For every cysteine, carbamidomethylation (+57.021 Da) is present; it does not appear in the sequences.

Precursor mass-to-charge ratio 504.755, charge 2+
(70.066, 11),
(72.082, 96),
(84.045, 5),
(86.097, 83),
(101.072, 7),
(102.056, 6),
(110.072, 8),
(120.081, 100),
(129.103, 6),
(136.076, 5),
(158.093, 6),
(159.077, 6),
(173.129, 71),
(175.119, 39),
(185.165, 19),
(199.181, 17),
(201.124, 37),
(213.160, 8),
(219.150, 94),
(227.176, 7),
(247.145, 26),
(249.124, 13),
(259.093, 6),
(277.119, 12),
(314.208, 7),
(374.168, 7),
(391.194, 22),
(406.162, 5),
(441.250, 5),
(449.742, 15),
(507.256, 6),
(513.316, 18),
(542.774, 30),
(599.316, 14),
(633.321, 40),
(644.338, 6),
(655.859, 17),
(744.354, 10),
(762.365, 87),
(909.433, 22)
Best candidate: VFEEISER 99%
Intensity explained: 79% | Neutral mass: 1007.495 Da
Fragment annotation:
120.081: imm F
72.082: imm V
219.150: a_2
762.365: y_6
86.097: imm L/I
173.129: internal-IS-CO
633.321: y_5
175.119: y_1
201.124: internal-IS
247.145: b_2
391.194: y_3
909.433: y_7
249.124: internal-FE-CO
277.119: internal-FE
744.354: y_6-H2O
374.168: y_3-NH3
259.093: internal-EE
102.056: imm E
158.093: y_1-NH3
84.045: imm E-H2O
406.162: internal-FEE

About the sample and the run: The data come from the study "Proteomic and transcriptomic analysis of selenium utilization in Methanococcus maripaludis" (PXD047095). The sample analysed here came from Methanococcus maripaludis. Recorded for this sample: strain: JJ (DSM 2067); genome: CP026606; material: cells; medium: McSe medium. Cleavage enzyme: trypsin. Spectra were recorded on Q Exactive using HCD fragmentation.